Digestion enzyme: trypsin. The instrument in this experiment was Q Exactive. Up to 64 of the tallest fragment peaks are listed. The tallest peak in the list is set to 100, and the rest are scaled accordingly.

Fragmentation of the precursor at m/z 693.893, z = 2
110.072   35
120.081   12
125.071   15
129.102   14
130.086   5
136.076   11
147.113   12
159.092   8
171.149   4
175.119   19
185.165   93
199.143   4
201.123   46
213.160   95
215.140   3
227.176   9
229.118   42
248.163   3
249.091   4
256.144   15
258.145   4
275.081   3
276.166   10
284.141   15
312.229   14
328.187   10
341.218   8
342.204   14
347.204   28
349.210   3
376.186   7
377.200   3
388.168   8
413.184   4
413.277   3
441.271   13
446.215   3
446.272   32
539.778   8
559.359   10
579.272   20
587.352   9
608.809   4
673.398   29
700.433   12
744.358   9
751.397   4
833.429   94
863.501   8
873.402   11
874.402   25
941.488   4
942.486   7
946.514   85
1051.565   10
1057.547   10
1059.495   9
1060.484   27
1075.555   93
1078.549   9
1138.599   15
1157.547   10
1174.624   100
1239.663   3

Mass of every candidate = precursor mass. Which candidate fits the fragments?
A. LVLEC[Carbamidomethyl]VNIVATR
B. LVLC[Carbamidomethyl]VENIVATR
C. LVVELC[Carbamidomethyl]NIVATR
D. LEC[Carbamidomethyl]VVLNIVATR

Selected: C, LVVELC[Carbamidomethyl]NIVATR. How many b and y ions does each candidate match? 8 for A, 8 for B, 13 for C and 6 for D.

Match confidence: secure
Explained peaks:
m/z 175.119: y1
m/z 276.166: y2
m/z 347.204: y3
m/z 446.272: y4
m/z 559.359: y5
m/z 673.398: y6
m/z 833.429: y7
m/z 946.514: y8
m/z 1075.555: y9
m/z 1174.624: y10
m/z 213.160: b2
m/z 312.229: b3
m/z 441.271: b4
m/z 1057.547: y9-H2O
m/z 185.165: a2
m/z 413.277: a4
m/z 171.149: int. VV-CO
m/z 199.143: int. VV
m/z 201.123: int. VE-CO
m/z 229.118: int. VE
m/z 275.081: int. C[Carbamidomethyl]N
m/z 328.187: int. VVE
m/z 342.204: int. VEL
m/z 388.168: int. LC[Carbamidomethyl]N